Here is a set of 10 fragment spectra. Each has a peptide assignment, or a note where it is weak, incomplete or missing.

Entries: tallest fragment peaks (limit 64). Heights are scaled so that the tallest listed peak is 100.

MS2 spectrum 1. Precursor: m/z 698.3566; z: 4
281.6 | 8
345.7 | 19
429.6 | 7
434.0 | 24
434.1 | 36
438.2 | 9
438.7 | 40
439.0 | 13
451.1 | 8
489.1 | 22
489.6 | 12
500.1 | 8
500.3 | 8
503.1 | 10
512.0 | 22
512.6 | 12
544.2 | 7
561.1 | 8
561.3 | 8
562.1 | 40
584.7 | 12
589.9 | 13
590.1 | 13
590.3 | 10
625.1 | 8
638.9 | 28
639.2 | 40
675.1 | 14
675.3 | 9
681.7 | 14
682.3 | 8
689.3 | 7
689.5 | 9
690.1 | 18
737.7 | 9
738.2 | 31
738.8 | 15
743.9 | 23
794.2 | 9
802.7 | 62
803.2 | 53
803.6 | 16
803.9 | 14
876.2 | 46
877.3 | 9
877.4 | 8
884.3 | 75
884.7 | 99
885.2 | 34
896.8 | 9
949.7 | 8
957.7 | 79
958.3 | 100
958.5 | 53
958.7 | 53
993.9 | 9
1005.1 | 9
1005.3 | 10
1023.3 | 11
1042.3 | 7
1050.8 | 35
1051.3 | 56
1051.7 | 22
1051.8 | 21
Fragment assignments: 561.1 [y4]; 675.1 [y5]; 500.1 [y8 2+]; 625.1 [y10 2+]; 681.7 [y11 2+]; 738.2 [y12 2+]; 802.7 [y13 2+]; 884.7 [y14 2+]; 589.9 [y14 3+]; 958.3 [y15 2+]; 639.2 [y15 3+]; 1051.3 [y17 2+]; 434.1 [b1]; 562.1 [b2]; 690.1 [b3]; 876.2 [b5]; 1023.3 [b6]; 896.8 [b12 2+]; 1005.3 [b6-H2O]; 877.3 [b5 isotope]
Sequence: (tmtpro)-EQQN(deam)AFYEILHLPNLNEEQR
Certainty: good, 85%
Other contenders: other (speculative, 15%)
Theoretical neutral mass: 2789.3945 Da
Protein: Immunoglobulin G-binding protein A (spa, P38507)
Protein's organism: Staphylococcus aureus

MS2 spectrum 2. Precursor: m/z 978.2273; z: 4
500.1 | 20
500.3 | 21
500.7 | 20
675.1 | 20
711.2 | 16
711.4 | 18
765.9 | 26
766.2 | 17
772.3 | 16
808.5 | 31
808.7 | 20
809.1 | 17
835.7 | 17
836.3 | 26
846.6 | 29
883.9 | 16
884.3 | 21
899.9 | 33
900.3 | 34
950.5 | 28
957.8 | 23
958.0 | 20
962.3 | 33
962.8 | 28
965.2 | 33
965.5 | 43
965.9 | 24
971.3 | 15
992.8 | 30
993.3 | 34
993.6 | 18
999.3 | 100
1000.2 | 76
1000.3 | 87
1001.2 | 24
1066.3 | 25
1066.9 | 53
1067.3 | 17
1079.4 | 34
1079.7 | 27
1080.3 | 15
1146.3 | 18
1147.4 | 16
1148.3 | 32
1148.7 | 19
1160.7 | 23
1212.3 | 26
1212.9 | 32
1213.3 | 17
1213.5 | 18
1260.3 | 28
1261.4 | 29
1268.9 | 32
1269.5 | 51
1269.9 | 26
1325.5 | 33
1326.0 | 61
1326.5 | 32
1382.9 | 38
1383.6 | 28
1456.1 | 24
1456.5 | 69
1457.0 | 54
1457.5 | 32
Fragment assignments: 675.1 [y5]; 500.3 [y8 2+]; 1146.3 [y9]; 808.5 [y13 2+]; 772.3 [b8 2+]; 900.3 [b10 2+]; 957.8 [b11 2+]; 993.3 [b12 2+]; 1066.9 [b13 2+]; 1148.3 [b14 2+]; 1212.9 [b15 2+]; 1269.5 [b16 2+]; 1326.0 [b17 2+]; 1382.9 [b18 2+]; 1456.5 [b19 2+]; 884.3 [y7-H2O]; 999.3 [y8 or y16 2+]; 1260.3 [b16-H2O 2+ or y10]; 1147.4 [y9 isotope]
Sequence: (tmtpro)-ADN(deam)N(deam)FNK(tmtpro)EQQNAFYEILNM(ox)PNLNEEQR
Certainty: speculative, 15%
Other contenders: (tmtpro)-ADN(deam)NFN(deam)K(tmtpro)EQQNAFYEILNM(ox)PNLNEEQR (speculative, 15%); (tmtpro)-ADNN(deam)FN(deam)K(tmtpro)EQQNAFYEILNM(ox)PNLNEEQR (speculative, 15%); (tmtpro)-ADN(deam)NFNK(tmtpro)EQQN(deam)AFYEILNM(ox)PNLNEEQR (speculative, 5%); other (tentative, 50%)
Positional isomers that this scan does not fully resolve.

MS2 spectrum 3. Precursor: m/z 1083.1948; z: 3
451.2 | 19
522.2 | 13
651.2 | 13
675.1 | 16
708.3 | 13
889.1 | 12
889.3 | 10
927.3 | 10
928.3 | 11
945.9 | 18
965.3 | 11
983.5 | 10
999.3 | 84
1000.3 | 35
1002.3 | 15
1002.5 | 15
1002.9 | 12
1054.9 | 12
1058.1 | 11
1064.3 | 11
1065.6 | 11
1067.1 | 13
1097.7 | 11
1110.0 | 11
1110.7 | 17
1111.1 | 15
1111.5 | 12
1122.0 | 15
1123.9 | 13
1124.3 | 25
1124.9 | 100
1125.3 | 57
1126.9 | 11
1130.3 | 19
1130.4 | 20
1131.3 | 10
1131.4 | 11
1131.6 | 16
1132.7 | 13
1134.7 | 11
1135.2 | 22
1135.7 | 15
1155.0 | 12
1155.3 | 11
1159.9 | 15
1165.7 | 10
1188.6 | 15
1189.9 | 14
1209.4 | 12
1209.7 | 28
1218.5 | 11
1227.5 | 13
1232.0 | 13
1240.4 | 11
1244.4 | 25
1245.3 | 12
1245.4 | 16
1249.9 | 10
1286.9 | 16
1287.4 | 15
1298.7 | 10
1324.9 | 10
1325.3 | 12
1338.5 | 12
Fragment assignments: 675.1 [y5]; 999.3 [y8]; 1130.4 [y9]; 1244.4 [y10]; 945.9 [b12 2+]; 1002.3 [b13 2+]; 1124.9 [b15 2+]; 1000.3 [y8 isotope]; 1131.3 [y9 isotope]; 1245.3 [y10 isotope]
Sequence: (tmtpro)-FNK(glut)DQQSAFYEILNMPNLNEEQR with an M+1 precursor
Certainty: speculative, 15%
Other contenders: (tmtpro)-FN(deam)K(glut)DQQSAFYEILNMPNLNEEQR (speculative, 15%); other (fair, 70%)
A deamidated peptide is hard to tell from a heavier isotope of the unmodified one.

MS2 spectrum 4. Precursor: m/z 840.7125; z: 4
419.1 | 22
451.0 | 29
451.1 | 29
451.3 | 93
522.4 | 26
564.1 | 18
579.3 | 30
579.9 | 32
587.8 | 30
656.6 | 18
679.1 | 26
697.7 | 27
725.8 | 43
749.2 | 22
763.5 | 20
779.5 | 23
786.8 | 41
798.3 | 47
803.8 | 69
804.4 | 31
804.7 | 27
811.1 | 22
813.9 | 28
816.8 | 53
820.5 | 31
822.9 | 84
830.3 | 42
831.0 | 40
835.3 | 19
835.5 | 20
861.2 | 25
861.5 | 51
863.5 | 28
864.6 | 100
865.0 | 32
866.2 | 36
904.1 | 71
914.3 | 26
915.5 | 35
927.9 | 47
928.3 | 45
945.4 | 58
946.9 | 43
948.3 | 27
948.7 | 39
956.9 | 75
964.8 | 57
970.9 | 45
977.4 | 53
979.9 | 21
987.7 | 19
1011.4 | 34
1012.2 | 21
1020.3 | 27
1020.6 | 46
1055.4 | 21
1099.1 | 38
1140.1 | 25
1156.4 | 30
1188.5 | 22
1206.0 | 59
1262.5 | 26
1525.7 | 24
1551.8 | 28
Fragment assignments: 451.3 [y1]; 579.3 [y2]; 779.5 [y4]; 816.8 [y13 2+]; 803.8 [y17 3+]; 864.6 [b10 2+]; 956.9 [b12 2+]; 1020.6 [b13 2+]; 1206.0 [b17 2+]
Sequence: (tmtpro)-N(deam)GFIQSLK(tmtpro)DDPSQSANVLGEAQK(tmtpro)
Certainty: good, 85%
Other contenders: (tmtpro)-NGFIQ(deam)SLK(tmtpro)DDPSQSANVLGEAQK(tmtpro) (speculative, 10%)
Positional isomers that this scan does not fully resolve.
Theoretical neutral mass: 3358.8190 Da
Protein: Immunoglobulin G-binding protein A (spa, P38507)
Protein's organism: Staphylococcus aureus

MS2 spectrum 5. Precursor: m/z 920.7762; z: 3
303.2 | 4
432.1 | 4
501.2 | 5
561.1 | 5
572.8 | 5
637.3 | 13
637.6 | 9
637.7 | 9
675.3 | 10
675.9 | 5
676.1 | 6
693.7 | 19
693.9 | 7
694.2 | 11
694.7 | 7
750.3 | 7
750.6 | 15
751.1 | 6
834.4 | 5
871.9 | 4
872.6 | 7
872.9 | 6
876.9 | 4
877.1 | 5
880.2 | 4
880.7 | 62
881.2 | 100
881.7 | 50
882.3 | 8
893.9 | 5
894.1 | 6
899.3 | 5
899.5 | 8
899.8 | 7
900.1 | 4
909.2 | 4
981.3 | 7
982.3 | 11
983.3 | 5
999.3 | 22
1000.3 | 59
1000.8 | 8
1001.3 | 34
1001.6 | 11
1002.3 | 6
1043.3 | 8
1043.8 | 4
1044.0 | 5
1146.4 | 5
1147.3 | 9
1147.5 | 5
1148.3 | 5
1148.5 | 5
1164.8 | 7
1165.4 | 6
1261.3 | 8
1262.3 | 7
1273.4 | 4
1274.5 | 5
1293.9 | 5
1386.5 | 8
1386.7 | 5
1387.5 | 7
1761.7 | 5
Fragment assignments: 303.2 [y2]; 432.1 [y3]; 561.1 [y4]; 675.3 [y5]; 1000.3 [y8]; 1147.3 [y9]; 1261.3 [y10]; 999.3 [y16 2+]; 834.4 [b5]; 981.3 [b6]; 1273.4 [b8]; 637.3 [b8 2+]; 1386.5 [b9]; 693.7 [b9 2+]; 750.6 [b10 2+]; 881.2 [b12 2+]; 982.3 [y8-H2O]; 1761.7 [y14-H2O]; 871.9 [b12-H2O 2+]; 1043.3 [b15 2+ or y17 2+]; 1262.3 [y10 isotope]
Sequence: (tmtpro)-DQQSAFYEILNM(ox)PN(deam)LNEEQR
Certainty: tentative, 60%
Other contenders: (tmtpro)-DQQSAFYEILNM(ox)PNLN(deam)EEQR (speculative, 30%)
Positional isomers that this scan does not fully resolve.
Protein: Immunoglobulin G-binding protein A (spa, P38507)
Protein's organism: Staphylococcus aureus

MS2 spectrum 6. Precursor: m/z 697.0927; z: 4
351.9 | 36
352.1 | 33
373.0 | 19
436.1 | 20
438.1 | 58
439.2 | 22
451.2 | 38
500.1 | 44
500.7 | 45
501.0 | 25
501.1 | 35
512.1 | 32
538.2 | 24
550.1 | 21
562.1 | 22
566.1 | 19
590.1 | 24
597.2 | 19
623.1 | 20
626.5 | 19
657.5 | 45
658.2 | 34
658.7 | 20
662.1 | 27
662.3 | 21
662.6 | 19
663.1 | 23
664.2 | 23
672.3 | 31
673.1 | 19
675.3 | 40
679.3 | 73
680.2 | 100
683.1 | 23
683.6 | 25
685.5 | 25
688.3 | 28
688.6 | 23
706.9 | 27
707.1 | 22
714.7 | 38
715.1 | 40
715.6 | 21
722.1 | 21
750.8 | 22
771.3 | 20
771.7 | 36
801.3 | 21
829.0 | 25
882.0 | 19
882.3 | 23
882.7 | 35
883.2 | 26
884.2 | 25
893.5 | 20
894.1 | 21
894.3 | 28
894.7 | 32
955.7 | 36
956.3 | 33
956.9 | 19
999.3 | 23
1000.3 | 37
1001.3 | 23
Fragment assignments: 675.3 [y5]; 680.2 [y11 2+]; 882.7 [y14 2+]; 956.3 [y15 2+]; 893.5 [b12 2+]; 662.3 [a3]; 771.3 [b10 2+ or y6-NH3]
Sequence: (tmtpro)-EQQNAFYEILNMPN(deam)LNEEQR
Certainty: tentative, 45%
Other contenders: (tmtpro)-EQQN(deam)AFYEILNMPNLNEEQR (speculative, 10%); (tmtpro)-EQQNAFYEILNMPNLNEEQR with an M+1 precursor (speculative, 5%); (tmtpro)-EQQNAFYEILN(deam)MPNLNEEQR (speculative, 5%); other (speculative, 35%)

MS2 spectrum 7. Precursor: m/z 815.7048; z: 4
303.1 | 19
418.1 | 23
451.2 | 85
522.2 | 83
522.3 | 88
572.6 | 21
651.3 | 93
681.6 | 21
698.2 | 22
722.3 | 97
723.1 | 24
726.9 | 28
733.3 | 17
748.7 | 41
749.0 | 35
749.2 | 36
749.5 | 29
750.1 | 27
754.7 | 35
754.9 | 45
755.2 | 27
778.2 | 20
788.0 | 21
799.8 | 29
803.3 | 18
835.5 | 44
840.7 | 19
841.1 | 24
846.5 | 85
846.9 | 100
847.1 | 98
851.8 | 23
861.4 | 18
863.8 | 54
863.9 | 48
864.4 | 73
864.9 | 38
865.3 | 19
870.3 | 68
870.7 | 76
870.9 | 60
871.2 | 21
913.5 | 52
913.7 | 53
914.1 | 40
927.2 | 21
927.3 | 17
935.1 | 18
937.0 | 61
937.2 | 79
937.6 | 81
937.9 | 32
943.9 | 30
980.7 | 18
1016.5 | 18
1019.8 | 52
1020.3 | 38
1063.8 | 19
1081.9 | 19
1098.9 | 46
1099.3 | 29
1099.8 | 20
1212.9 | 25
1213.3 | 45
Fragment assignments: 451.2 [y1]; 522.3 [y2]; 651.3 [y3]; 722.3 [y4]; 835.5 [y5]; 418.1 [y5 2+]; 864.4 [b10 2+]; 913.5 [b11 2+]; 1020.3 [b13 2+]; 1213.3 [b17 2+]
Sequence: (tmtpro)-N(deam)GFIQSLK(tmtpro)DDPSQSANLLAEAK(tmtpro)
Certainty: fair, 75%
Other contenders: (tmtpro)-NGFIQSLK(tmtpro)DDPSQ(deam)SANLLAEAK(tmtpro) (speculative, 10%); (tmtpro)-NGFIQ(deam)SLK(tmtpro)DDPSQSANLLAEAK(tmtpro) (speculative, 5%); (tmtpro)-NGFIQSLK(tmtpro)DDPSQSAN(deam)LLAEAK(tmtpro) (speculative, 5%)
Positional isomers that this scan does not fully resolve.
Protein: Immunoglobulin G-binding protein A (spa, P38507)
Protein's organism: Staphylococcus aureus

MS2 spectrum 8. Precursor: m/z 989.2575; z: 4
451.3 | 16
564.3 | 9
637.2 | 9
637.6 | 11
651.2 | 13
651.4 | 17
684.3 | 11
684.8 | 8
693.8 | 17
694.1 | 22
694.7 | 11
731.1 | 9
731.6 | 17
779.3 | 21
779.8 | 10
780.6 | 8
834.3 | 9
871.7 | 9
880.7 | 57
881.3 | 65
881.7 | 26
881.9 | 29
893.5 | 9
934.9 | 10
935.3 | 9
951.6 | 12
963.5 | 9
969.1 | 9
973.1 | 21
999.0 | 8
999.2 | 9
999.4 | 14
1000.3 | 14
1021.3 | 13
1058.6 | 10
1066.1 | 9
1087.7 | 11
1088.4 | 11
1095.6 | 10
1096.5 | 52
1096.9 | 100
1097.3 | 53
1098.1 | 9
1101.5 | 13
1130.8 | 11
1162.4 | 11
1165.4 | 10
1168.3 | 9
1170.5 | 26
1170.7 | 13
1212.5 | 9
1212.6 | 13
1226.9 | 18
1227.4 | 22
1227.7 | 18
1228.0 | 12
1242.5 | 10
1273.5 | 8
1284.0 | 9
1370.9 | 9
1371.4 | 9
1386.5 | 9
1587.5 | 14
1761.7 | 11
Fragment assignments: 451.3 [y1]; 564.3 [y2]; 651.4 [y3]; 893.5 [y5]; 1096.9 [y16 2+]; 731.6 [y16 3+]; 1170.5 [y17 2+]; 1227.4 [y18 2+]; 834.3 [b5]; 1273.5 [b8]; 1386.5 [b9]; 881.3 [b12 2+]; 1371.4 [b20 2+]; 963.5 [b6-H2O]; 1284.0 [y19 2+ or b19-H2O 2+]
Sequence: (tmtpro)-DQQSAFYEILNM(ox)PNLNEEQRNGFIQ(deam)SLK(tmtpro) with an M+2 precursor
Certainty: tentative, 50%
Other contenders: (tmtpro)-DQQSAFYEILNM(ox)PNLNEEQRN(deam)GFIQSLK(tmtpro) with an M+2 precursor (speculative, 25%); other (speculative, 25%)

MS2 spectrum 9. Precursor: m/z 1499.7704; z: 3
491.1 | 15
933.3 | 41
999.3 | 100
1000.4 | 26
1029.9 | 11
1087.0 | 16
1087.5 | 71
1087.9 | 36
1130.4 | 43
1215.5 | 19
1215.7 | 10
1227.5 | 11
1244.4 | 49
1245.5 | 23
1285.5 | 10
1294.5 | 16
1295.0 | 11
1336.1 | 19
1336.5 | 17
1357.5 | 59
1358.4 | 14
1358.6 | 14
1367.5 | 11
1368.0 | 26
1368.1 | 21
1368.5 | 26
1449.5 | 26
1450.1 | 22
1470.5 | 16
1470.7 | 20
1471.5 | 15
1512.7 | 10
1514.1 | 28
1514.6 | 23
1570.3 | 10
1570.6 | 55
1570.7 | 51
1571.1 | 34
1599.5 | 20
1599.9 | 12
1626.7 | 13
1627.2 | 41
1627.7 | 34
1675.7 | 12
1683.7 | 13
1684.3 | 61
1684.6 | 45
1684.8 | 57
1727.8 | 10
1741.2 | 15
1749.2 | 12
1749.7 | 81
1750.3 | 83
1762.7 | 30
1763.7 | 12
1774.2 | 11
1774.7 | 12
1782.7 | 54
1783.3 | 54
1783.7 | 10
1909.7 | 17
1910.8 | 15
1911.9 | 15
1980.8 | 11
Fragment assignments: 999.3 [y8]; 1130.4 [y9]; 1244.4 [y10]; 1357.5 [y11]; 1470.7 [y12]; 1599.5 [y13]; 1762.7 [y14]; 1909.7 [y15]; 1980.8 [y16]; 1782.7 [y24 2+]; 1336.5 [y28 3+]; 491.1 [b2]; 933.3 [b6]; 1512.7 [b8]; 1626.7 [b9]; 1029.9 [b10 2+]; 1087.5 [b11 2+]; 1215.5 [b13 2+]; 1294.5 [b15 2+]; 1368.0 [b16 2+]; 1449.5 [b17 2+]; 1514.1 [b18 2+]; 1570.6 [b19 2+]; 1627.2 [b20 2+]; 1684.3 [b21 2+]; 1750.3 [b22 2+]; 1285.5 [b15-H2O 2+]; 1227.5 [y25 3+ or y10-NH3]; 1675.7 [b21-NH3 2+ or b21-H2O 2+]; 1741.2 [b22-NH3 2+ or b22-H2O 2+]; 1000.4 [y8 isotope]; 1245.5 [y10 isotope]; 1358.4 [y11 isotope]; 1763.7 [y14 isotope]; 1910.8 [y15 isotope]
Sequence: (tmtpro)-ADAQQN(deam)K(tmtpro)FNK(tmtpro)DQQSAFYEILNMPNLNEEQR
Certainty: fair, 80%
Other contenders: (tmtpro)-ADAQQ(deam)NK(tmtpro)FNK(tmtpro)DQQSAFYEILNMPNLNEEQR (speculative, 5%)
Positional isomers that this scan does not fully resolve.
Protein: Immunoglobulin G-binding protein A (spa, P38507)
Protein's organism: Staphylococcus aureus

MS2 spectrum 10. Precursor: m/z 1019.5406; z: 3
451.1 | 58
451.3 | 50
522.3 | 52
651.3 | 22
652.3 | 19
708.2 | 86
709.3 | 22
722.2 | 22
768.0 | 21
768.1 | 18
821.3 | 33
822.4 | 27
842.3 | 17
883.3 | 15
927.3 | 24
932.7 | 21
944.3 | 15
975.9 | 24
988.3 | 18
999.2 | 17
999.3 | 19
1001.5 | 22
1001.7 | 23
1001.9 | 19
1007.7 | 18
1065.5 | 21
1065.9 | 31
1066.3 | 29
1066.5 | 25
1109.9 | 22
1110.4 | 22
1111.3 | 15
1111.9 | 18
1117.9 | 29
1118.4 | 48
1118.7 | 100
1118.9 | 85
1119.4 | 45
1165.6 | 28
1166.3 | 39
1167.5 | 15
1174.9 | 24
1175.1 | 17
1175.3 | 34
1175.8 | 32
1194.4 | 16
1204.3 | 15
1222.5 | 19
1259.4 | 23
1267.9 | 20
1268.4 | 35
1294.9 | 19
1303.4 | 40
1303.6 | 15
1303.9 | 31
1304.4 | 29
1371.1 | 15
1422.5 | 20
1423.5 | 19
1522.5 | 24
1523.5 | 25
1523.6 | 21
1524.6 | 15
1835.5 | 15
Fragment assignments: nothing assigned
Sequence: unidentified

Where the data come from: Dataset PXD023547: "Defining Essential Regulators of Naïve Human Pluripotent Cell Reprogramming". The sample is from Homo sapiens. Experimental condition: material: pluripotent stem cell chromatin; extract: anti-PCGF3+5 chromatin immunoprecipitation (RIME). Digest: trypsin. The instrument in this experiment was Orbitrap Fusion Lumos; ions were fragmented by CID. Fragment tolerance: 0.5 m/z.